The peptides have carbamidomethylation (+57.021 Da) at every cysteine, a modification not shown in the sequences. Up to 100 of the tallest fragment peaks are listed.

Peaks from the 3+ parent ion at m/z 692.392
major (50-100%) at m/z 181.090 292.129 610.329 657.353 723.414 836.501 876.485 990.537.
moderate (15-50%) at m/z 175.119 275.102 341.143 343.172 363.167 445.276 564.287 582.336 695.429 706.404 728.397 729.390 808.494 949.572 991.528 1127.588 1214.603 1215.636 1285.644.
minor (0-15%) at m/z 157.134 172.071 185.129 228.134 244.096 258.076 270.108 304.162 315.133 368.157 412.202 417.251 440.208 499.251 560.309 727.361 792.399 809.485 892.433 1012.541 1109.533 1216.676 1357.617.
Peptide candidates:
1. RADGPLIILNGNLAPDGAVAK: almost certain
Modifications: none | Bond coverage: 10 of 20 | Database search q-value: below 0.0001 | Protein match: Dihydroxy-acid dehydratase (ilvD, Q04I44) | Protein's organism: Streptococcus pneumoniae | Precursor neutral mass: 2074.154 Da | Order not shown by the fragments: R1-D3, G4-L6, G11-L13, G17-K21
Assignments:
ion	m/z
int GAV	228.134
int DGP	270.108
int ADGP	341.143
b3	343.172
y5	445.276
y6	560.309
a6	582.336
b6	610.329
y7	657.353
b7	723.414
y8	728.397
b8	836.501
b9	949.572
y11	1012.541
b12-H2O	1216.676

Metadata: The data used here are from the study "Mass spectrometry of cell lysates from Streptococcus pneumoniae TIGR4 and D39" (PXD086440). The study covers Streptococcus pneumoniae TIGR4 and Streptococcus pneumoniae D39. Recorded for this sample: strain: D39; genotype: wild type; material: cell lysate; extract: size-exclusion fractions 4-5, >10 kDa, SDS-PAGE band. Peptides were generated by digestion with trypsin. The mass spectrometer was Q Exactive HF.